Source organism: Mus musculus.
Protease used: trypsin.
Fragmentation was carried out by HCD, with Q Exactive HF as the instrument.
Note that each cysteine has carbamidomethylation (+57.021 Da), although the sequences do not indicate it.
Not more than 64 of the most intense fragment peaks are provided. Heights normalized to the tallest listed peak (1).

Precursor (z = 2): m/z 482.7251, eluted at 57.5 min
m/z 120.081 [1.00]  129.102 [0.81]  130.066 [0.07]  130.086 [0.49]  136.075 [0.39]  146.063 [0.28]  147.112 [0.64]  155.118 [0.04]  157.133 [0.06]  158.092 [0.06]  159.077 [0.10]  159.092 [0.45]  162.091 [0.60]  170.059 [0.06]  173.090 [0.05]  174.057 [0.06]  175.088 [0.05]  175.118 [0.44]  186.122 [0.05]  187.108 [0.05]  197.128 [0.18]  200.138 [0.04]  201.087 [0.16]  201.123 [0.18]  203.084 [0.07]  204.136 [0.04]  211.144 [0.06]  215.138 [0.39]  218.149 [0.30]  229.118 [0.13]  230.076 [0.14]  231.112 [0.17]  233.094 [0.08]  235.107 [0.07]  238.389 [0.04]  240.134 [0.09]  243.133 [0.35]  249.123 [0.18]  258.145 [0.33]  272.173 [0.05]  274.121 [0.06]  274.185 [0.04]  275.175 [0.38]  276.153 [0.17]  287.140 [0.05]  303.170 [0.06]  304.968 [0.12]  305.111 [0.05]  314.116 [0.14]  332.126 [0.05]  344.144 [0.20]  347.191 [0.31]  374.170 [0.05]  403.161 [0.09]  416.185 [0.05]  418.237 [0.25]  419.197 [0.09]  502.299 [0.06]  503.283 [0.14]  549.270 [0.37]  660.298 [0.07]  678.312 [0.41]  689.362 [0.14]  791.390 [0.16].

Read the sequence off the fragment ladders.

Precursor m/z = 482.7251, charge = 2+, neutral mass = 963.436 Da.

y ladder, starting at 19.018 for water plus a proton, read from the C-terminus:
y1 147.112: +128.094 = K
y2 276.153: +129.041 = E
y3 347.191: +71.038 = A
y5 549.270: +202.079 = possibly A + M, or T + T (order not shown)
y6 678.312: +129.042 = E
y7 791.390: +113.078 = L/I
Last y -> MH+ (whole peptide): 173.05 = M with the terminal +42.01

From a start of one proton (1.007), the b ions read from the N-terminal end:
b1 174.057: +173.050 = M with the terminal +42.01
b2 287.140: +113.083 = L/I
b3 416.185: +129.045 = E

Combined: [Acetyl]-MLE<202.079>AEK. These steps give only the mass of each gap. L stands for leucine or isoleucine, which have the same mass.

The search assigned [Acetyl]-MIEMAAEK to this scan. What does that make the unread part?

MA accounts for the 202.079 gap (calc. 202.078).
Total: 963.441 Da calculated, 963.436 Da from the precursor.

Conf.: very strong
Peak labels:
129.102 y1-H2O
130.086 y1-NH3
146.063 a1
147.112 y1
174.057 b1
258.145 y2-H2O
274.121 MAA internal
276.153 y2
287.140 b2
314.116 EMA-H2O internal
332.126 EMA internal
347.191 y3
403.161 EMAA internal
416.185 b3
549.270 y5
660.298 y6-H2O
678.312 y6
791.390 y7